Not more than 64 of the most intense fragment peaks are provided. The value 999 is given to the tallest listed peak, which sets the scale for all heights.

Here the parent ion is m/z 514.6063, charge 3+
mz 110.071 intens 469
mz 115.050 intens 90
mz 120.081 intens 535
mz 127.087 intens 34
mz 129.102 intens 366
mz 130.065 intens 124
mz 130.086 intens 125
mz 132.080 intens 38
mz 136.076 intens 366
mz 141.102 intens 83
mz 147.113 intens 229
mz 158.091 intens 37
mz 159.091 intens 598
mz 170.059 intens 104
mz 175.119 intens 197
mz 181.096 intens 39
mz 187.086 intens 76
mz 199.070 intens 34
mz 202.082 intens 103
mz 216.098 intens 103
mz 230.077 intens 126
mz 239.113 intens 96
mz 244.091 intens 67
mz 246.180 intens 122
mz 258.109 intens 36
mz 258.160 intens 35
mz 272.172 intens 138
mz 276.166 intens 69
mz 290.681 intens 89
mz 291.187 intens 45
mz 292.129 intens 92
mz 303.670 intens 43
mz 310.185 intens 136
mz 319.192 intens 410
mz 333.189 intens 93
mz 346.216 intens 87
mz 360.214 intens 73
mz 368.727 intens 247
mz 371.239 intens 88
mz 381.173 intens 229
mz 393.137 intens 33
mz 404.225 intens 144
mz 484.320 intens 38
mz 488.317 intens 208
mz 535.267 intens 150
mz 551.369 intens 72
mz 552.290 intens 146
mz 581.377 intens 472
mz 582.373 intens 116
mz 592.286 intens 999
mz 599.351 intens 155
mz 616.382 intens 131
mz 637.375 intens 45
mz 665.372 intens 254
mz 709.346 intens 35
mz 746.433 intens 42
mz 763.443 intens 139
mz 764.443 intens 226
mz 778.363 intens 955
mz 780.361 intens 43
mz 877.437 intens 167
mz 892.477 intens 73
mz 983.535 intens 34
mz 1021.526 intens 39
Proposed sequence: HTK(gg)AIVWGMQTR 99%
Intensity explained: 46%; Cleavages seen: 9 of 11; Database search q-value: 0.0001; Protein: ATP-citrate synthase (Acly, Q91V92); Position in protein: 486-497; Organism: Mus musculus; Precursor neutral mass: 1540.797 Da
Peaks accounted for:
mz 110.071 intens 469 (Imm-H)
mz 115.050 intens 90 (?)
mz 120.081 intens 535 (?)
mz 127.087 intens 34 (?)
mz 129.102 intens 366 (?)
mz 130.065 intens 124 (?)
mz 130.086 intens 125 (?)
mz 132.080 intens 38 (?)
mz 136.076 intens 366 (?)
mz 141.102 intens 83 (?)
mz 147.113 intens 229 (?)
mz 158.091 intens 37 (y1-NH3)
mz 159.091 intens 598 (Imm-W)
mz 170.059 intens 104 (?)
mz 175.119 intens 197 (y1)
mz 181.096 intens 39 (?)
mz 187.086 intens 76 (?)
mz 199.070 intens 34 (?)
mz 202.082 intens 103 (?)
mz 216.098 intens 103 (?)
mz 230.077 intens 126 (?)
mz 239.113 intens 96 (b2)
mz 244.091 intens 67 (?)
mz 246.180 intens 122 (?)
mz 258.109 intens 36 (?)
mz 258.160 intens 35 (y2-H2O)
mz 272.172 intens 138 (?)
mz 276.166 intens 69 (y2)
mz 290.681 intens 89 (?)
mz 291.187 intens 45 (?)
mz 292.129 intens 92 (?)
mz 303.670 intens 43 (?)
mz 310.185 intens 136 (?)
mz 319.192 intens 410 (?)
mz 333.189 intens 93 (b5++)
mz 346.216 intens 87 (?)
mz 360.214 intens 73 (?)
mz 368.727 intens 247 (?)
mz 371.239 intens 88 (?)
mz 381.173 intens 229 (y6-NH3++)
mz 393.137 intens 33 (?)
mz 404.225 intens 144 (y3)
mz 484.320 intens 38 (?)
mz 488.317 intens 208 (?)
mz 535.267 intens 150 (y4)
mz 551.369 intens 72 (?)
mz 552.290 intens 146 (b4)
mz 581.377 intens 472 (?)
mz 582.373 intens 116 (?)
mz 592.286 intens 999 (y5)
mz 599.351 intens 155 (?)
mz 616.382 intens 131 (?)
mz 637.375 intens 45 (a5)
mz 665.372 intens 254 (b5)
mz 709.346 intens 35 (?)
mz 746.433 intens 42 (b6-H2O)
mz 763.443 intens 139 (?)
mz 764.443 intens 226 (b6)
mz 778.363 intens 955 (y6)
mz 780.361 intens 43 (?)
mz 877.437 intens 167 (y7)
mz 892.477 intens 73 (?)
mz 983.535 intens 34 (?)
mz 1021.526 intens 39 (?)

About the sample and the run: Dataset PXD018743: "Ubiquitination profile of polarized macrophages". The biological material was derived from Mus musculus. Experimental condition: material: macrophages; treatment: lipopolysaccharide; extract: K-ε-GG ubiquitin remnant peptide enrichment. Protease for the digest: trypsin. Instrument = Q Exactive; fragmentation = HCD.